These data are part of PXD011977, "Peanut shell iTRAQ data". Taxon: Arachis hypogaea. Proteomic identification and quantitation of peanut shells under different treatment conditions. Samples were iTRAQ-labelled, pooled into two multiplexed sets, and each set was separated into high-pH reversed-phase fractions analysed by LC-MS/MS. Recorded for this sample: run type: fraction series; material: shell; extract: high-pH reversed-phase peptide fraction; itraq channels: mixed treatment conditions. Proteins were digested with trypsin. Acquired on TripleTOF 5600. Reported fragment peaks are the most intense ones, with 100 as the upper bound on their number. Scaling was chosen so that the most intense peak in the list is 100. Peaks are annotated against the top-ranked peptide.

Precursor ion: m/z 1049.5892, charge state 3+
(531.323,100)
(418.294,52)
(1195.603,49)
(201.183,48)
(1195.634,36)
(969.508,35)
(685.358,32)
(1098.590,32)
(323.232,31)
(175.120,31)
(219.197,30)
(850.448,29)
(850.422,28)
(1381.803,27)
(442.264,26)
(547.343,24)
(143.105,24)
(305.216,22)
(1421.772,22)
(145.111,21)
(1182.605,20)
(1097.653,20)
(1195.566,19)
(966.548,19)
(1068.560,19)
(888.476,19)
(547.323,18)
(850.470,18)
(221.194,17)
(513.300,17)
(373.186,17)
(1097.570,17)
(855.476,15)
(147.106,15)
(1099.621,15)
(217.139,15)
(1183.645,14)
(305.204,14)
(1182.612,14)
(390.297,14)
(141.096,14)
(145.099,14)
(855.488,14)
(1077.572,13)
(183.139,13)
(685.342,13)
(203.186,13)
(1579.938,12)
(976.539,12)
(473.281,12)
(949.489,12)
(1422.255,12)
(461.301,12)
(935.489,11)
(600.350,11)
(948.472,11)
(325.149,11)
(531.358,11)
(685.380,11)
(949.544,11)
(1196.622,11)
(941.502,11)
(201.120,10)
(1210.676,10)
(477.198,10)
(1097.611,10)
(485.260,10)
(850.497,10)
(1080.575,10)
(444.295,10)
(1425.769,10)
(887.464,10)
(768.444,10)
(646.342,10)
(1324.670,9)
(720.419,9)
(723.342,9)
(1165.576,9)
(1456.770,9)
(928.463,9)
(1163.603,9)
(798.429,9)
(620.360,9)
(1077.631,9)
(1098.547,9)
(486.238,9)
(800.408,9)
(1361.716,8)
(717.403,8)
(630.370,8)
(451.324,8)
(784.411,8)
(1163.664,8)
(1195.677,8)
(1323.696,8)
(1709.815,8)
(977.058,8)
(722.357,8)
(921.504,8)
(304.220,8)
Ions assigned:
175.120 y1
373.186 int. PFQ
390.297 a1
418.294 b1
473.281 y4
477.198 int. PYSE
547.343 b2
620.360 y5
630.370 b3-H2O
717.403 b4-H2O
784.411 y13(2+)
850.448 b5
935.489 y8
976.539 b12(2+)
1097.611 b14-H2O(2+)
1098.547 y9
1099.621 y16(2+)
1195.603 y10
1381.803 b7
1579.938 b9
Match: (itraq8)-IETSDVK(itraq8)PTPFQPYSEVFGIQR
Confidence: very high, 99%
Modified residues: an iTRAQ 8-plex tag on the N-terminus and an iTRAQ 8-plex tag on K7
Chemical formula: C130[13C]14H224N34[15N]2O42
Share of listed intensity explained: 22%
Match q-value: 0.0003
Protein's organism: Arachis hypogaea
Order not fixed by the main ion series: T3-D5, P8-T9, P10-Q12, S15-V17, G19-Q21